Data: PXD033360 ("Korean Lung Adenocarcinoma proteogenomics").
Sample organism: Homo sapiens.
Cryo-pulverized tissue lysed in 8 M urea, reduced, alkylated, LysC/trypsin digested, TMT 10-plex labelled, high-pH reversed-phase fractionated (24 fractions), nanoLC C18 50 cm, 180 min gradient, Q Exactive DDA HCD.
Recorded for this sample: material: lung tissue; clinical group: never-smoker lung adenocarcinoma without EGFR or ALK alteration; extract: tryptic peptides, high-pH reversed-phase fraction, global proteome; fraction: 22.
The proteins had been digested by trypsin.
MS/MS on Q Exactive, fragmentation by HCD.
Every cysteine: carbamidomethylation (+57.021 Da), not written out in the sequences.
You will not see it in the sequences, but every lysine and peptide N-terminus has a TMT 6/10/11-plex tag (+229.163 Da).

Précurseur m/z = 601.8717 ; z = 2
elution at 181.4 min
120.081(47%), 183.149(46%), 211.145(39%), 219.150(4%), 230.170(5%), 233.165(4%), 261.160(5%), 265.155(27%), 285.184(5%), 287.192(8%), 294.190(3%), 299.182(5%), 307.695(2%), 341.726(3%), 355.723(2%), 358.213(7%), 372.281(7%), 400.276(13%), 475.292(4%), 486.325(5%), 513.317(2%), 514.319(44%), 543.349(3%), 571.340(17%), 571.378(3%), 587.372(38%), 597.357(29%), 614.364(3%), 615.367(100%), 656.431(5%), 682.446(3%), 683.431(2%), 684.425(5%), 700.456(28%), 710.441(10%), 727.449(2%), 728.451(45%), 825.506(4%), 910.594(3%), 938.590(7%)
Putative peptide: GLNTIPLFV - firm, 99%
PTMs: only the fixed ones
Calculated mass: 1201.7273 Da
Precursor mass error: +1.2 ppm
Share of listed intensity explained: 89%
Bonds covered: 7 of 8
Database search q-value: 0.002
Taxon: Homo sapiens
Neutral mass: 1201.729 Da
Residues the ladder does not order: F8-V9
Interpreted peaks:
- 120.081: imm. F
- 183.149: internal IP-CO
- 211.145: internal IP
- 230.170: whole tag
- 233.165: internal LF-CO
- 261.160: internal LF
- 265.155: y2
- 287.192: b1
- 358.213: internal PLF
- 372.281: a2
- 400.276: b2
- 475.292: y4
- 486.325: a3
- 514.319: b3
- 587.372: a4
- 597.357: b4-H2O
- 615.367: b4
- 700.456: a5
- 710.441: b5-H2O
- 728.451: b5
- 825.506: b6
- 910.594: a7
- 938.590: b7